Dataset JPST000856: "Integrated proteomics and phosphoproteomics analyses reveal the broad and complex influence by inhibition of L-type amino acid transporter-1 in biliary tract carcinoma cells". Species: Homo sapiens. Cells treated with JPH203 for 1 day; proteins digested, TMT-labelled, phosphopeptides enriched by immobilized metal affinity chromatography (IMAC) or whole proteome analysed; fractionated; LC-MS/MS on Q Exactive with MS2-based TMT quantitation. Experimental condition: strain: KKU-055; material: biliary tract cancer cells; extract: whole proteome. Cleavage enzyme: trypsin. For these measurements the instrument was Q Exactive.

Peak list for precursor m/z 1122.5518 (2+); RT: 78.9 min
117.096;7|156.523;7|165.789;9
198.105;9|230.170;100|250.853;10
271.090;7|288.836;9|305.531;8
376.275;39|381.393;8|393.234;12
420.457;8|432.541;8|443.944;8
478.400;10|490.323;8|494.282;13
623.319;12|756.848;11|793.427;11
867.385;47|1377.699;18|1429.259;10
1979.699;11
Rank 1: (+229.16)-YTEEDPSGETLSSENK(+229.16)
ID confidence: very likely
PTMs: a TMT 6/10/11-plex tag on the N-terminus and a TMT 6/10/11-plex tag on K16 | Formula: C89[13C]8H152N20[15N]2O38 | Theoretical neutral mass: 2243.0847 Da | Error: +1.9 ppm | Share of listed intensity explained: 65% | Bond coverage: 7 of 15 | Species: Homo sapiens | Observed mass: 2243.089 Da
Peaks accounted for: y1 +K(+229.16) 376.28; y2 +N 490.32; y5 +SSE 793.43; y11 1377.70; b1 +(+229.16)-Y 393.23; b2 +T 494.28; b3 +E 623.32; b5 +ED 867.39; cleaved tag 230.17